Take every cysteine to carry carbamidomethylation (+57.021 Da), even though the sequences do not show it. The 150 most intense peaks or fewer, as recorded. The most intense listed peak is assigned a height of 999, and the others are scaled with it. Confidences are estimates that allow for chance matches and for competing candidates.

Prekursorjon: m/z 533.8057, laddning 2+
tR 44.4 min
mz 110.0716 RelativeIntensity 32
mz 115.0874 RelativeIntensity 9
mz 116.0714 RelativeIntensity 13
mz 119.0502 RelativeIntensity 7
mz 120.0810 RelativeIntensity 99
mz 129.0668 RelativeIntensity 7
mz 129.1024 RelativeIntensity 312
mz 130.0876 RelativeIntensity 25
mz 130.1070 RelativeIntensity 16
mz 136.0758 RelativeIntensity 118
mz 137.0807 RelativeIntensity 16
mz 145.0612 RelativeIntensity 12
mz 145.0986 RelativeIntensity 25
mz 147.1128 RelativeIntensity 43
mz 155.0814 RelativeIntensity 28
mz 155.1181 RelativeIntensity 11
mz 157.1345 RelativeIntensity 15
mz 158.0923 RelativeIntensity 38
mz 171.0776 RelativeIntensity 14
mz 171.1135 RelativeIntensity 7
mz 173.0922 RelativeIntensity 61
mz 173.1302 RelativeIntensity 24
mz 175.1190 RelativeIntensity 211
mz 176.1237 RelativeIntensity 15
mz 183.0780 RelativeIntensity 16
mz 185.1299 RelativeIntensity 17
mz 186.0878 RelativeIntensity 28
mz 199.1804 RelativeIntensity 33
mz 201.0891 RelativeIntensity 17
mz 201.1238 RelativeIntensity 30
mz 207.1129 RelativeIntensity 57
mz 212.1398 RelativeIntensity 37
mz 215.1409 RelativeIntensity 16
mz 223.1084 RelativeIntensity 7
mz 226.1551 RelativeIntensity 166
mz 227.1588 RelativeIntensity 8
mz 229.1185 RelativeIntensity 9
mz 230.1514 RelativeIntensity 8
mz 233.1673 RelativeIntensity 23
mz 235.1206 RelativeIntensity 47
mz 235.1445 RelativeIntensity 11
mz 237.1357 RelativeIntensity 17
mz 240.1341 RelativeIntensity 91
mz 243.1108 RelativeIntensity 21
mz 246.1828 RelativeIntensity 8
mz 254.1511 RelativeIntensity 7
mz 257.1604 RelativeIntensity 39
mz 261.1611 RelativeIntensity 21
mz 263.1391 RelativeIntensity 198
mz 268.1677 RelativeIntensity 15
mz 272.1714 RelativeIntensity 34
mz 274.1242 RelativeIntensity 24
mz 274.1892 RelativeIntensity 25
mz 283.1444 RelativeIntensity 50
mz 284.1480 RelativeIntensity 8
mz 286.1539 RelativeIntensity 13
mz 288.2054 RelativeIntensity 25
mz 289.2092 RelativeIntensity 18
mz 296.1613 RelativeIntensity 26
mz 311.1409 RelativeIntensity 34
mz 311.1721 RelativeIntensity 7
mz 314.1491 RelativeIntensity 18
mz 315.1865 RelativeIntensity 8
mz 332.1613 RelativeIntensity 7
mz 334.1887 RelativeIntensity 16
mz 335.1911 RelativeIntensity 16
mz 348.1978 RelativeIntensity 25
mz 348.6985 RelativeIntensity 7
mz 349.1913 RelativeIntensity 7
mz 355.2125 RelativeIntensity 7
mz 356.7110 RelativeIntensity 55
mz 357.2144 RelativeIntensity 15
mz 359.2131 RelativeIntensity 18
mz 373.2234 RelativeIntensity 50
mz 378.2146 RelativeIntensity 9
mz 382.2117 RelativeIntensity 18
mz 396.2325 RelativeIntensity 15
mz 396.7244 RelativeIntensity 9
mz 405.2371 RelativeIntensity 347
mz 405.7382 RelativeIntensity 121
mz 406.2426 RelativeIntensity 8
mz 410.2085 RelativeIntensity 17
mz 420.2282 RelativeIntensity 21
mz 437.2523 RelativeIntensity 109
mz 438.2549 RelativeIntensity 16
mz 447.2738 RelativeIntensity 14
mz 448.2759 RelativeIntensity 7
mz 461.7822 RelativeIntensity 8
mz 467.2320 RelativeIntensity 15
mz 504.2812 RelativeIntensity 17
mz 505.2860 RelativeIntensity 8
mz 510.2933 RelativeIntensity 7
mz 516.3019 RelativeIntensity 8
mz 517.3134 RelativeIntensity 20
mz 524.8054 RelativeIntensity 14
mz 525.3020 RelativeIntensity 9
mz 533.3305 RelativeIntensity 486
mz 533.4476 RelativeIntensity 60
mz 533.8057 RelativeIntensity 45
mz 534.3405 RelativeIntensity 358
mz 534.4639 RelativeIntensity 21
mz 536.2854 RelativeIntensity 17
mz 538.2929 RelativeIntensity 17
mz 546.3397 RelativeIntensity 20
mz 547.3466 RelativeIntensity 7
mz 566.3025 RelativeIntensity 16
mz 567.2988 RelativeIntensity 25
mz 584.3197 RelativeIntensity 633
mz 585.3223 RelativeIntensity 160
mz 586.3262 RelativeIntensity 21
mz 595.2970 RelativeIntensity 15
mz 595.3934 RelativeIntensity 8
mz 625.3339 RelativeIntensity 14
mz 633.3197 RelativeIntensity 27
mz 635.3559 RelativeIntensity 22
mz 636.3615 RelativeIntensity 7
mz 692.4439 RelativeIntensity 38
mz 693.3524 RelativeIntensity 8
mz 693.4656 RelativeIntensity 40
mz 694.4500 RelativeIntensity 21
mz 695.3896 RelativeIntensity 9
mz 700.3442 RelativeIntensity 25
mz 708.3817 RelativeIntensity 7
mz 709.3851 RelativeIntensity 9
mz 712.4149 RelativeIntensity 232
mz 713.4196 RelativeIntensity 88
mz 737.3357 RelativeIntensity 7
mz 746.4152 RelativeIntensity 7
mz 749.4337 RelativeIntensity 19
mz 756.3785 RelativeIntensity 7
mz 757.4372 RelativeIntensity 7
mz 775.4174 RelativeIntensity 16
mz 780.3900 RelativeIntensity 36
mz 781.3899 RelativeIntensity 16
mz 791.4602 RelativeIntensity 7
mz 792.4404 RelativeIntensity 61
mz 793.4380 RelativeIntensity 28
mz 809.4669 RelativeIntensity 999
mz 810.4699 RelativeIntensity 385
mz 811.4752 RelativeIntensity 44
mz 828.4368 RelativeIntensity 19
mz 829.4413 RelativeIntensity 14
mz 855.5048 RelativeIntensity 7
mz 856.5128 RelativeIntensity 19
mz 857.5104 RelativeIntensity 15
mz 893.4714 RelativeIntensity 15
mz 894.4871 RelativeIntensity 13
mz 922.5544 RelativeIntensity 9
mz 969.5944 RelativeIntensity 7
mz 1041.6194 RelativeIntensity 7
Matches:
1) GSIPKFYVR, probability 99%
Mods: none | Elemental formula: C51H79N13O12 | Calculated mass: 1065.5971 Da | Taxon: Homo sapiens | Residues whose order the peaks leave open: G1-S2
Peaks accounted for: {"809.4669": "y6", "584.3197": "y4", "810.4699": "y6 isotope", "405.2371": "y6 2+", "712.4149": "y5", "175.1190": "y1", "263.1391": "internal YV", "226.1551": "internal PK", "585.3223": "y4 isotope", "405.7382": "y6 2+ isotope", "136.0758": "Imm-Y", "437.2523": "y3", "120.0810": "Imm-F", "240.1341": "b3-H2O", "713.4196": "y5 isotope", "792.4404": "y6-NH3", "356.7110": "y5 2+", "283.1444": "internal FY-CO", "373.2234": "internal PKF", "533.8057": "prec 2+", "811.4752": "y6 2nd isotope", "257.1604": "y2-NH3", "158.0923": "y1-NH3", "311.1409": "internal FY", "201.1238": "internal SI", "793.4380": "y6-NH3 isotope", "348.1978": "y5-NH3 2+", "274.1892": "y2", "567.2988": "y4-NH3", "173.1302": "internal SI-CO", "635.3559": "internal PKFYV", "420.2282": "y3-NH3", "586.3262": "y4 2nd isotope", "410.2085": "internal FYV", "536.2854": "internal PKFY", "137.0807": "Imm-Y isotope", "438.2549": "y3 isotope", "775.4174": "b7-H2O", "176.1237": "y1 isotope", "357.2144": "y5 2+ isotope", "524.8054": "prec-H2O 2+", "145.0612": "b2", "235.1445": "internal YV-CO", "922.5544": "y7", "396.7244": "y6-NH3 2+", "695.3896": "y5-NH3", "525.3020": "prec-H2O 2+ isotope", "227.1588": "internal PK isotope", "461.7822": "y7 2+", "230.1514": "a3", "284.1480": "internal FY-CO isotope", "406.2426": "y6 2+ 2nd isotope", "348.6985": "y5-NH3 2+ isotope", "636.3615": "internal PKFYV isotope"}

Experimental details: organism=Homo sapiens. Precursors were fragmented using HCD.